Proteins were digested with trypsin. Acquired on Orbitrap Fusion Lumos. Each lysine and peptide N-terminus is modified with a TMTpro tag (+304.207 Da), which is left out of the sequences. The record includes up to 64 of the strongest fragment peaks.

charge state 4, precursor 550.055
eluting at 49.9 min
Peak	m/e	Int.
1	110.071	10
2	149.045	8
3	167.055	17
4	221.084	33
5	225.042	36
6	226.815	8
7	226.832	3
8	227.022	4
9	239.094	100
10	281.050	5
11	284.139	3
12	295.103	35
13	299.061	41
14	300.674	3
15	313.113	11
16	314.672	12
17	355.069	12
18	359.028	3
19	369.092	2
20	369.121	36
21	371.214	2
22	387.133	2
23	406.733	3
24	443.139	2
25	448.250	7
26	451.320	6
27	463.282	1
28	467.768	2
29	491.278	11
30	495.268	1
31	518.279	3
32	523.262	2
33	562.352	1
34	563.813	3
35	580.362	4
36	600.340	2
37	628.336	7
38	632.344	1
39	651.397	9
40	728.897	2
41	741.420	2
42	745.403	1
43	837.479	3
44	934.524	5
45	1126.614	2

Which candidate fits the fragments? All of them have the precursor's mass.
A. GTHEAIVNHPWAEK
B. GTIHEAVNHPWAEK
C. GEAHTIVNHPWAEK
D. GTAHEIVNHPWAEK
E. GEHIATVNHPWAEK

The peptide is GEHIATVNHPWAEK (E). Per candidate, the matched b and y ions number 12 for A, 10 for B, 10 for C, 10 for D and 16 for E.

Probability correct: 0.99
Annotation: imm H = 110.071, b3++ = 314.672, b4++ = 371.214, b5++ = 406.733, b6-H2O++ = 448.250, y1+ = 451.320, a2+ = 463.282, y5++ = 467.768, b2+ = 491.278, y2-H2O+ = 562.352, b8++ = 563.813, y2+ = 580.362, a3+ = 600.340, b3+ = 628.336, b9++ = 632.344, y3+ = 651.397, y10++ = 728.897, b4+ = 741.420, y4+ = 837.479, y5+ = 934.524, b8+ = 1126.614